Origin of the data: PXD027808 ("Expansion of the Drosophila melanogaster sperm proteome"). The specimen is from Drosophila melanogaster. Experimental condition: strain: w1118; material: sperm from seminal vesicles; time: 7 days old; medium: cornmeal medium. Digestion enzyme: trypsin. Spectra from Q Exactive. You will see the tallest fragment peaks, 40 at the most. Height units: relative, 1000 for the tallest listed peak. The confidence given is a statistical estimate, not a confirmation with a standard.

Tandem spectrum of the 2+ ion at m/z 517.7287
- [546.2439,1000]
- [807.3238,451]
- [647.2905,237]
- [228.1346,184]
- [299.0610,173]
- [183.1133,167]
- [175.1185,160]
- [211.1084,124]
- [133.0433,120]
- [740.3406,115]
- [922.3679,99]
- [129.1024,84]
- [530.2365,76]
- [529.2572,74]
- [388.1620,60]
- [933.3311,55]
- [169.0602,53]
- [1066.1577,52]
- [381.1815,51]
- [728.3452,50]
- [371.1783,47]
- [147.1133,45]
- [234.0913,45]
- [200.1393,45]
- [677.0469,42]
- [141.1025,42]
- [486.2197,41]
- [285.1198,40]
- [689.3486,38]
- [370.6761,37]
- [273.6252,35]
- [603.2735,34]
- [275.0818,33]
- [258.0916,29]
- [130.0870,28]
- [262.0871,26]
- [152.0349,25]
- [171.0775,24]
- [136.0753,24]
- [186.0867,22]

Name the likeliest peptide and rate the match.
LNC[Carbamidomethyl]TPC[Carbamidomethyl]NR
Estimated confidence: 0.98

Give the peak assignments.
y4+ 546.2439; y6+ 807.3238; y5+ 647.2905; b2+ 228.1346; y1+ 175.1185; b2-NH3+ 211.1084; C(cam) immonium 133.0433; b3+ 388.1620; int(C[Carbamidomethyl]T-CO) 234.0913; a2+ 200.1393; y4++ 273.6252; int(NC[Carbamidomethyl]) 275.0818; int(PC[Carbamidomethyl]) 258.0916; int(C[Carbamidomethyl]T) 262.0871

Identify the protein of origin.
AT11401p (Dmel\CG12902, Q7JWU6), residues 23 to 30.